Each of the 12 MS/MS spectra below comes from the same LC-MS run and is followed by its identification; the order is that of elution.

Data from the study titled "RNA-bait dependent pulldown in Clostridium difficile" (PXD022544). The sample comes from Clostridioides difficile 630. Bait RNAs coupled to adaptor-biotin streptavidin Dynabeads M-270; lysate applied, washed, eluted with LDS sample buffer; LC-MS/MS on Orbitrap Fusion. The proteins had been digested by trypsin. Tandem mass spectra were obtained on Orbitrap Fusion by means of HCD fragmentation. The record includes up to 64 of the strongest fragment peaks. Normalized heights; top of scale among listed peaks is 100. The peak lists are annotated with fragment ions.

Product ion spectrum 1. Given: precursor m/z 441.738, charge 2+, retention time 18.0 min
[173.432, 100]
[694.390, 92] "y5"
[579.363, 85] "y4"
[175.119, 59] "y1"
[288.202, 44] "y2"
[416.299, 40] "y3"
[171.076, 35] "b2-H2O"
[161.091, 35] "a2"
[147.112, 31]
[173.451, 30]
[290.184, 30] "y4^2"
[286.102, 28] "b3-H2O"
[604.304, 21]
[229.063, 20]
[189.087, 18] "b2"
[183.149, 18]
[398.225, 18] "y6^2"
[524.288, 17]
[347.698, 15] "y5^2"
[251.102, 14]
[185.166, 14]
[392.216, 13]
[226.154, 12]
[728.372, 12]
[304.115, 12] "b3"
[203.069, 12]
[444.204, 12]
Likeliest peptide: STDYKLR - 99%
Mods: none; Chemical formula: C38H63N11O13; Theoretical neutral mass: 881.4607 Da; Protein: DNA mismatch repair protein MutL (mutL, Q187T7)

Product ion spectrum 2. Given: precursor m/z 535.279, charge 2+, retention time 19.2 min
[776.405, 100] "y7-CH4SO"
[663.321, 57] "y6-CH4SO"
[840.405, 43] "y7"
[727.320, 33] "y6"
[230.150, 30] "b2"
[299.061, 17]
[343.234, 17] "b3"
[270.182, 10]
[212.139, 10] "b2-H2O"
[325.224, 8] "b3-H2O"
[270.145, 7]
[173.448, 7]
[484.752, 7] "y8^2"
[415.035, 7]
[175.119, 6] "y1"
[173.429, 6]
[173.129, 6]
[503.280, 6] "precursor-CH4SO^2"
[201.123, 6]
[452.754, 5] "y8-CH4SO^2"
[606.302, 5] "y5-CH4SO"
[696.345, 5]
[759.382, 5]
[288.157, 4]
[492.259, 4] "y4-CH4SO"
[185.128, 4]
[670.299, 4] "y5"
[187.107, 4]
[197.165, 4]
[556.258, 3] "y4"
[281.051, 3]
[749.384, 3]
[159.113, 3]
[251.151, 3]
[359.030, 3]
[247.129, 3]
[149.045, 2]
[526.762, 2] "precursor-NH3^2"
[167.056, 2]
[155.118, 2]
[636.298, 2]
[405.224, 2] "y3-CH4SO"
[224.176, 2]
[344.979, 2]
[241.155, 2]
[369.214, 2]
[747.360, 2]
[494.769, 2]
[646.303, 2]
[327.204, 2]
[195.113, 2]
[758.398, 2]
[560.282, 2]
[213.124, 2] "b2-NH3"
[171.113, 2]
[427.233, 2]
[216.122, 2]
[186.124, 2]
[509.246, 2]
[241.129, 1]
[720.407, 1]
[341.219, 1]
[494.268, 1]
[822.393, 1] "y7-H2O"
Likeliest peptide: TKLGNSFM[Oxidation]R - 99%
Mods: oxidation on M8; Chemical formula: C45H76N14O14S; Theoretical neutral mass: 1068.5386 Da; Protein: DNA gyrase subunit B (gyrB, Q18C89)

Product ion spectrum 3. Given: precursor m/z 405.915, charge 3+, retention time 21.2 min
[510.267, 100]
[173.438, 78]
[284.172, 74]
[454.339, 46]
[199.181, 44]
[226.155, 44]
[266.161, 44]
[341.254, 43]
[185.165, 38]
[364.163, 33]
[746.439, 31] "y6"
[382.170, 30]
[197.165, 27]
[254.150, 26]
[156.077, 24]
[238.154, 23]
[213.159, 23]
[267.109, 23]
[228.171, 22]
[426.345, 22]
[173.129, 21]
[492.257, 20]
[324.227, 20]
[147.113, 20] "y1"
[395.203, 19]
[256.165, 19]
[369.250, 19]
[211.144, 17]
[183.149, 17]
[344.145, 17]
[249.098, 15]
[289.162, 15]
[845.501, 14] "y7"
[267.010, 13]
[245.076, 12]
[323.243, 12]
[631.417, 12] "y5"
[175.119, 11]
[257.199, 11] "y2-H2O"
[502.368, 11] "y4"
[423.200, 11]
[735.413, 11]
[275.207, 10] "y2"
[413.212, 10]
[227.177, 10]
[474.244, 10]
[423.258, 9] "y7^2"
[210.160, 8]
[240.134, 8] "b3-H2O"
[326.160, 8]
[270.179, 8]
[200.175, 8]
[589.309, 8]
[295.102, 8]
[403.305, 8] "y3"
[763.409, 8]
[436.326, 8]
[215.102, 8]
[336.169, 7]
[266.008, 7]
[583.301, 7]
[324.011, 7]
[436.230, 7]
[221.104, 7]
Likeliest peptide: GSLIVDEVKKK - 90%
Mods: none; Chemical formula: C54H98N14O17; Theoretical neutral mass: 1214.7234 Da; Protein: (R)-2-hydroxyisocaproyl-CoA dehydratase beta subunit (hadC, Q5U923)

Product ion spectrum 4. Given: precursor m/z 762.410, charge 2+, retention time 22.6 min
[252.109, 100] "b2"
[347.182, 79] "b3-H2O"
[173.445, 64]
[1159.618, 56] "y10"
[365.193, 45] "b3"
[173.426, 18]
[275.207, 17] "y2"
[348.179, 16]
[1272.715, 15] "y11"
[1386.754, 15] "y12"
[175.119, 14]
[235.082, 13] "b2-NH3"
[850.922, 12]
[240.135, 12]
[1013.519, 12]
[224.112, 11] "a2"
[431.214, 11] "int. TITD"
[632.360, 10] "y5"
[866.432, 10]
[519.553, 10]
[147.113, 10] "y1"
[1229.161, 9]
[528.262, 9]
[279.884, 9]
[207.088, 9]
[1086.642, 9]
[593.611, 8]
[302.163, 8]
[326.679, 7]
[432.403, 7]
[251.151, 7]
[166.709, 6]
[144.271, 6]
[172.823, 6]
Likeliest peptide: HNIPTITDVEEKK - 99%
Mods: none; Chemical formula: C66H110N18O23; Theoretical neutral mass: 1522.7991 Da; Protein: ATP-dependent RNA helicase CshA (CD630_07610, Q189V7)

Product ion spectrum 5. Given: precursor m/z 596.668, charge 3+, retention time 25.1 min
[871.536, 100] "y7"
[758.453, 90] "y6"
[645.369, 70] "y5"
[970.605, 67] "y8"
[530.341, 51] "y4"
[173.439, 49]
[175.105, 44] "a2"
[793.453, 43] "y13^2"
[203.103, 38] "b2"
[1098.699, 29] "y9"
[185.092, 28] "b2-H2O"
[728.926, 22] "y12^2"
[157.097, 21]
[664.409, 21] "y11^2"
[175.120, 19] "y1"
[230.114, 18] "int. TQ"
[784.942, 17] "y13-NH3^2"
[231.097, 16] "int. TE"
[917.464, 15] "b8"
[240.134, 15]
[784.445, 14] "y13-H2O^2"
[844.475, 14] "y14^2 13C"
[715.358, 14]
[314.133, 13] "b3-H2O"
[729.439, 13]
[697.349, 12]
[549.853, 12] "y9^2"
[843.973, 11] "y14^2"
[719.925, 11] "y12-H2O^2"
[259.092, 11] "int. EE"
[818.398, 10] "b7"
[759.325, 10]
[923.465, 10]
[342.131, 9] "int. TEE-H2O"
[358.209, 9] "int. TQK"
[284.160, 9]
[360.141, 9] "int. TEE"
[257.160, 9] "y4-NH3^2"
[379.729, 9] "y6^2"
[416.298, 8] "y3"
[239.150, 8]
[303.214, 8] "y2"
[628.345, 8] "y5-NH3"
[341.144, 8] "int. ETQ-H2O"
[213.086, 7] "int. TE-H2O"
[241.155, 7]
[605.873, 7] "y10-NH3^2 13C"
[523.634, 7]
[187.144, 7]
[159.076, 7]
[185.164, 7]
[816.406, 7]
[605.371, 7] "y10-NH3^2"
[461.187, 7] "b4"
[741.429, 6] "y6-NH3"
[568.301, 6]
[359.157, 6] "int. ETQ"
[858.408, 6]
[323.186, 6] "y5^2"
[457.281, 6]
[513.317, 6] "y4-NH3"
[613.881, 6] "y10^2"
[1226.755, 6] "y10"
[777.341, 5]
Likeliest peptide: TTEETQKVILDNLKR - 99%
Mods: none; Chemical formula: C76H134N22O27; Theoretical neutral mass: 1786.9789 Da; Protein: tRNA uridine 5-carboxymethylaminomethyl modification enzyme MnmG (mnmG, Q181S8)

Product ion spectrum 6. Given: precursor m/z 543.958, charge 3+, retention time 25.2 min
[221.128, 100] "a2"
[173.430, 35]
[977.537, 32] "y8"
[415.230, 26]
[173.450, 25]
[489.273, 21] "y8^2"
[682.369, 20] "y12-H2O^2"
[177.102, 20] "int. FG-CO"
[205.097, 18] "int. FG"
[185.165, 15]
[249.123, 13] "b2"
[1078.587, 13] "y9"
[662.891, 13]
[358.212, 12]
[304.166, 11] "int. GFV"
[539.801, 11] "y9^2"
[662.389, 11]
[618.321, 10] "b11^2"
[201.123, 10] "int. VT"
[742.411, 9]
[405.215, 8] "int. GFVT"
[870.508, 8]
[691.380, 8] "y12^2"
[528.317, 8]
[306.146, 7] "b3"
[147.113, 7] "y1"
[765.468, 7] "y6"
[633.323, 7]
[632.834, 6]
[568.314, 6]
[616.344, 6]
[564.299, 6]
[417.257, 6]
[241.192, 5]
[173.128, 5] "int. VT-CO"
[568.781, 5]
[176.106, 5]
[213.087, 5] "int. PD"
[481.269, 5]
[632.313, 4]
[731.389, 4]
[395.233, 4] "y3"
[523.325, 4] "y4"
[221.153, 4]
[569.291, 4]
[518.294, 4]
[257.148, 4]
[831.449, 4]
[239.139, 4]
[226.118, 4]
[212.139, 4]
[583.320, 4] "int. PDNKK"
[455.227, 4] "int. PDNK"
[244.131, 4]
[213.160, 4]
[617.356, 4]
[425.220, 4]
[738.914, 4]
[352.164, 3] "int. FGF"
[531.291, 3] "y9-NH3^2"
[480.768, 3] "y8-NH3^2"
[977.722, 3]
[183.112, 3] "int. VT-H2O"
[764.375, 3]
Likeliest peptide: TFGFVTPDNKKFTK - 99%
Mods: none; Chemical formula: C77H116N18O21; Theoretical neutral mass: 1628.8562 Da; Protein: Ribonuclease R (rnr, Q185A2)

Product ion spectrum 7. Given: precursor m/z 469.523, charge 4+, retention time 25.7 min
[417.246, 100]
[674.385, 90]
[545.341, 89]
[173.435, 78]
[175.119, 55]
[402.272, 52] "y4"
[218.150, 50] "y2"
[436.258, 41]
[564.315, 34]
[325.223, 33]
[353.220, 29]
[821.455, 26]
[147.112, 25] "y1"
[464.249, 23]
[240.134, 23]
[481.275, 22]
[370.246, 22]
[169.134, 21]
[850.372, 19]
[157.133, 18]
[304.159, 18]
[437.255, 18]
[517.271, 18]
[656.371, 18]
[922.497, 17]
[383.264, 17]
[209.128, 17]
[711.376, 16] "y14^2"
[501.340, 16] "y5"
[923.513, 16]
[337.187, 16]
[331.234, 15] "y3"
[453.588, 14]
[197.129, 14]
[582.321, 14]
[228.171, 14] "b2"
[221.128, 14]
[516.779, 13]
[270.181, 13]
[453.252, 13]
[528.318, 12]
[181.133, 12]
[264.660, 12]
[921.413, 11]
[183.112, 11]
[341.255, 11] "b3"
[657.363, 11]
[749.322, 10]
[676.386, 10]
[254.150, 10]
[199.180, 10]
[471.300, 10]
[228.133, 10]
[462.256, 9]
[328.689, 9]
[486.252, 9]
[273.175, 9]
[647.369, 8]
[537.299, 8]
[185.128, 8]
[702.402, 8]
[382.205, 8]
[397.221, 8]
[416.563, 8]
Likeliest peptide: VKLIAGDDRYATAVAIAK - 90%
Mods: none; Chemical formula: C84H143N23O25; Theoretical neutral mass: 1874.0625 Da; Protein: Cell wall binding protein cwp2 (cwp2, Q183M5)

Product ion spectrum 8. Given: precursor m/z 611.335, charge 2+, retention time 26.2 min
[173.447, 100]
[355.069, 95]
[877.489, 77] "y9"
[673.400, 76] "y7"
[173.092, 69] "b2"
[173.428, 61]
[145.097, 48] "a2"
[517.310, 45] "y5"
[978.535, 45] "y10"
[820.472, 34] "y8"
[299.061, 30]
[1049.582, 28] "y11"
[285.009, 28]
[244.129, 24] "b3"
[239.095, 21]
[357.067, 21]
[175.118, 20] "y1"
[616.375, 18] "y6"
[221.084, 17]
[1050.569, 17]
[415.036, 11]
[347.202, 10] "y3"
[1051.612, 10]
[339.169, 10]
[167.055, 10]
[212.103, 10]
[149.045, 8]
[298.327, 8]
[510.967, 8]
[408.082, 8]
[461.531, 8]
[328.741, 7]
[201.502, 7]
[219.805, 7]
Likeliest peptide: TAATGFGVAVTAR - 99%
Mods: none; Chemical formula: C53H88N16O17; Theoretical neutral mass: 1220.6513 Da

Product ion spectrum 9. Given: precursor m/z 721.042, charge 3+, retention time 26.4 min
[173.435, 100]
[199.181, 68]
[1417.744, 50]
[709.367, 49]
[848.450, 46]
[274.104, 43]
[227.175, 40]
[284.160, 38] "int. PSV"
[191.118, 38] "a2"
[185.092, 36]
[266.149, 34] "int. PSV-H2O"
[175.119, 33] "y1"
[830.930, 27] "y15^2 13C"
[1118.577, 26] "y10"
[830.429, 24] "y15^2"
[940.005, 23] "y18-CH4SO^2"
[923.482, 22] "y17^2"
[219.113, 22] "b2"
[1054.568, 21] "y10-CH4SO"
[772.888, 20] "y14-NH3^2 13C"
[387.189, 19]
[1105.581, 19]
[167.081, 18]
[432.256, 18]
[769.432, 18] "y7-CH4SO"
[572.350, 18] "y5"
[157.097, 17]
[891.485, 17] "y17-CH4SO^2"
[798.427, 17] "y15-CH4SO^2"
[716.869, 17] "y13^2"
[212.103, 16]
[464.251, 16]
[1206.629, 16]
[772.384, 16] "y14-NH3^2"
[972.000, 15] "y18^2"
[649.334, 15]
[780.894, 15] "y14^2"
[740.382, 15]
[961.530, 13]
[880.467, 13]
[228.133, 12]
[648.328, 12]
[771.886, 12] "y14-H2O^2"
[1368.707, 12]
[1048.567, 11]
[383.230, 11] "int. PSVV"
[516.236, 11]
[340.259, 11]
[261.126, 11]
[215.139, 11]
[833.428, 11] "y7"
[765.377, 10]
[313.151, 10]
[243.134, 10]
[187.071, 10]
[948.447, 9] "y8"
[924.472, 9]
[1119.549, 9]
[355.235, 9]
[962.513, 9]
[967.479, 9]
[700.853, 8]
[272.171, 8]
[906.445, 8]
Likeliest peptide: FAPSVVQGEKGLDNM[Oxidation]ANLVR - 99%
Mods: oxidation on M15; Chemical formula: C93H153N27O30S; Theoretical neutral mass: 2160.0997 Da

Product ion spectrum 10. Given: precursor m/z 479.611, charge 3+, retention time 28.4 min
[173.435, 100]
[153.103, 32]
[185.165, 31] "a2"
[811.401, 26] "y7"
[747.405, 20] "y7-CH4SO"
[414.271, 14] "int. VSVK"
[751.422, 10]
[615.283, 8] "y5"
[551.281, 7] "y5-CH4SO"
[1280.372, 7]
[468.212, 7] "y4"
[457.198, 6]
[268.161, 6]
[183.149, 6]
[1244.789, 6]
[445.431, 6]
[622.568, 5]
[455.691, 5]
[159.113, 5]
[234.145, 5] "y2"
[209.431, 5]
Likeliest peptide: LVSVKVPVFSM[Oxidation]SK - 90%
Mods: oxidation on M11; Chemical formula: C66H113N15O18S; Theoretical neutral mass: 1435.8109 Da

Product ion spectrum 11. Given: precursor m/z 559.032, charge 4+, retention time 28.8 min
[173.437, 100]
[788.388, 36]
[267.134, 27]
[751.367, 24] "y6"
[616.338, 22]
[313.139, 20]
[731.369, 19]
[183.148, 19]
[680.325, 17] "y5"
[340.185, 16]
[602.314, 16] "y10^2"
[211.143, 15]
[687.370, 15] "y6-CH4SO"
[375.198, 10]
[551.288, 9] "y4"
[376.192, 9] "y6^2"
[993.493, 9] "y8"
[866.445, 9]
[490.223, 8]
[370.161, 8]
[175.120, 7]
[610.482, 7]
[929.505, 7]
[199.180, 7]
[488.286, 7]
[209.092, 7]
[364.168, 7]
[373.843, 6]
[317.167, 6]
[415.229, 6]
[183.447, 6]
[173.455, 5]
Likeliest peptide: [Acetyl]-M[Oxidation]EENNKILPIEIAEEM[Oxidation]KK - 90%
Mods: acetylation on the N-terminus, oxidation on M1 and oxidation on M16; Chemical formula: C95H161N23O34S2; Theoretical neutral mass: 2232.1018 Da; Protein: DNA gyrase subunit A (gyrA, Q18C90)

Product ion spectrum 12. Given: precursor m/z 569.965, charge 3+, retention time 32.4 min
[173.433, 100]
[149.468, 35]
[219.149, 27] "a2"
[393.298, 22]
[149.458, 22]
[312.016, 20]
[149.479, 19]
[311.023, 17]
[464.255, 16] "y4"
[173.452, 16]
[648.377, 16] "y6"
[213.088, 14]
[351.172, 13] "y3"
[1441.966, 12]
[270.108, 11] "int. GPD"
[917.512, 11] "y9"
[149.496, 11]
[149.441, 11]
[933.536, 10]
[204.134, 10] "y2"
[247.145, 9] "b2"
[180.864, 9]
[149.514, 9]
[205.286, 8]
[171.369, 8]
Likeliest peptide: FVQGPDFPTAAIIM[Oxidation]GK - 90%
Mods: oxidation on M14; Chemical formula: C79H122N18O22S; Theoretical neutral mass: 1706.8702 Da; Protein: DNA gyrase subunit A (gyrA, Q18C90)